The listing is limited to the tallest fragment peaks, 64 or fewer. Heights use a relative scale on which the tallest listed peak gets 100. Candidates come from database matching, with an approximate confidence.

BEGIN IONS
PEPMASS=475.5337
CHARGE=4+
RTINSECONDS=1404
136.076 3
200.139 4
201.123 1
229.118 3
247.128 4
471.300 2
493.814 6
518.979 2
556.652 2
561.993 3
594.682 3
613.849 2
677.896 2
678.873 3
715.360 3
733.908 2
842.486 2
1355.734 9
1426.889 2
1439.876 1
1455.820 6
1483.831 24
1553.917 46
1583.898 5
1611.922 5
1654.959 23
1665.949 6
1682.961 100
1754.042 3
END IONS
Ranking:
1) AKKGGEKKKGRSAINEVV (confidence 0.90)
Modified residues: none; Chemical formula: C81H147N27O25; Monoisotopic mass: 1898.1061 Da; Precursor mass error: -0.2 ppm; Cleavages seen: 5 of 17; Taxon: Homo sapiens; Neutral mass: 1898.106 Da; Residues the ladder does not order: A1-K2, K3-I14
What each peak is:
| m/z | ion |
|---|---|
| 200.139 | b2 |
| 1439.876 | b14 |
| 1553.917 | b15 |
| 1682.961 | b16 |
| 594.682 | b17³⁺ |
| 1665.949 | b16-NH3 |
| 1654.959 | a16 |
| 201.123 | internal EV-CO |
| 229.118 | internal EV |

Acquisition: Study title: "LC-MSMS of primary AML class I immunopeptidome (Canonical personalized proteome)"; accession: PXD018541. Material from Homo sapiens was analysed. Recorded for this sample: material: leukemic blasts; clinical group: acute myeloid leukemia; extract: MHC class I peptides. Protease treatment was omitted before the peptides were measured. Acquisition instrument: Q Exactive HF.